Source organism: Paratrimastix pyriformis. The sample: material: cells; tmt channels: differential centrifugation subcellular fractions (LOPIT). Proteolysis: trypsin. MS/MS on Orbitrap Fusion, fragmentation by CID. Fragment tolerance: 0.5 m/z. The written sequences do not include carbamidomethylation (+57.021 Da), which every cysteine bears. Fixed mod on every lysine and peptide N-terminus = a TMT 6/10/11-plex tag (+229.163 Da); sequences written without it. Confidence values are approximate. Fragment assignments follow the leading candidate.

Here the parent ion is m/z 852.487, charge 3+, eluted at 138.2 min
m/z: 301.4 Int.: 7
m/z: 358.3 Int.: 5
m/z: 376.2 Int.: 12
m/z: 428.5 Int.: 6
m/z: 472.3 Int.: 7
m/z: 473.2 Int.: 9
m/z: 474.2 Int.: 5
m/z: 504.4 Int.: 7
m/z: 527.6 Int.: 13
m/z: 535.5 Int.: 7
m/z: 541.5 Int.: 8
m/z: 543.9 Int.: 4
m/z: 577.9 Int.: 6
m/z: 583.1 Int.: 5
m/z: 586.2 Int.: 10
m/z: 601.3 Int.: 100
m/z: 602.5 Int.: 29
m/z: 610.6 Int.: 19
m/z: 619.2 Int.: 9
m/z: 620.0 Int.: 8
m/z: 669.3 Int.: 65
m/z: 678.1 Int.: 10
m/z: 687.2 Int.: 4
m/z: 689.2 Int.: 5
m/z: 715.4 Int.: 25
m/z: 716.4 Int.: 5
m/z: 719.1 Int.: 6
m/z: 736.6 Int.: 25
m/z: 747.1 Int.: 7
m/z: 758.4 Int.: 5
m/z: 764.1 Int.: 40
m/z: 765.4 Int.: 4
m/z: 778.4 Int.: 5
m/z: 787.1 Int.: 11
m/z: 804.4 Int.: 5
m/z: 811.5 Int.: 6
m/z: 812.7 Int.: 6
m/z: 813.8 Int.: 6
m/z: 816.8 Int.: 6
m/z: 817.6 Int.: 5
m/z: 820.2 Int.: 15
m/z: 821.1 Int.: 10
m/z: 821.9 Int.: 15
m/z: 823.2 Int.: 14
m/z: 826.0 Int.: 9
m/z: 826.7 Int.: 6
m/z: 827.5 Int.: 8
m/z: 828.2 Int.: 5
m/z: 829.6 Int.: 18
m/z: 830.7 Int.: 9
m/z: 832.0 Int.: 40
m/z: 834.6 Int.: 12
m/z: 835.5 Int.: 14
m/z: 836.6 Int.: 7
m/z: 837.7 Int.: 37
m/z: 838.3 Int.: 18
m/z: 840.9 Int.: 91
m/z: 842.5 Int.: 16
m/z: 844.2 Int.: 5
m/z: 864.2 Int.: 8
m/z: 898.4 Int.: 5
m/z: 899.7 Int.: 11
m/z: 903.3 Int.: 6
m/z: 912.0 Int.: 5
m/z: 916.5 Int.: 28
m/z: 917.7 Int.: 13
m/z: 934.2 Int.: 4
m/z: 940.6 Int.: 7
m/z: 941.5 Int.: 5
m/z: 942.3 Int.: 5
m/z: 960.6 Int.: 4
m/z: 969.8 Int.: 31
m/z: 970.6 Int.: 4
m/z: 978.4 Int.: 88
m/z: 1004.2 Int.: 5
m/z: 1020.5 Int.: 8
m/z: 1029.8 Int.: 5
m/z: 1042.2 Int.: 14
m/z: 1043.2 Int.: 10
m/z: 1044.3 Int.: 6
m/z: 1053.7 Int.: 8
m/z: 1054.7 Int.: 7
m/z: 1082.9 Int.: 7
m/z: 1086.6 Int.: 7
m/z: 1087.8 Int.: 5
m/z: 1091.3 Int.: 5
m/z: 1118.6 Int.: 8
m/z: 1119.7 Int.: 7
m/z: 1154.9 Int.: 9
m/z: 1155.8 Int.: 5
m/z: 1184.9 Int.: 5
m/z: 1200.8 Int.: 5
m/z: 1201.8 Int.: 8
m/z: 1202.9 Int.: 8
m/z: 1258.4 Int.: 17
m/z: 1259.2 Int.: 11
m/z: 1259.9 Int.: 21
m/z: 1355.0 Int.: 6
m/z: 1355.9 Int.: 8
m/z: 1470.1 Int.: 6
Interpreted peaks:
y1 376.2
y2 504.4
y3 601.3
y4 715.4
y5 829.6
y6 916.5
y7 1029.8
y8 1086.6
y9 1201.8
b2 428.5
b3 541.5
b6 826.7
b7 940.6
b8 1053.7
b9 1154.9
b11 1355.0
b11++ 678.1
b13++ 764.1
b15++ 864.2
b17++ 978.4
y6-H2O 898.4
b11-H2O++ 669.3
y3 13C 602.5
y4 13C 716.4
y5 13C 830.7
y6 13C 917.7
b7 13C 941.5
b9 13C 1155.8
Rank 1: VVLN[Deamidated]GLNLTTVDGLSNNPQK
How sure: 0.85
Close rivals: VVLNGLN[Deamidated]LTTVDGLSNNPQK, probability 0.10
The peaks do not settle the modification site.
Elemental formula: C106[13C]8H193N27[15N]2O36 | Theoretical neutral mass: 2554.4372 Da | Share of listed intensity explained: 41% | Backbone bonds with an ion: 15 of 19 | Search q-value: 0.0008 | Source protein: Microtubule-associated protein (PAPYR_2666, A0ABQ8UT06) | Species: Paratrimastix pyriformis | Precursor neutral mass: 2554.439 Da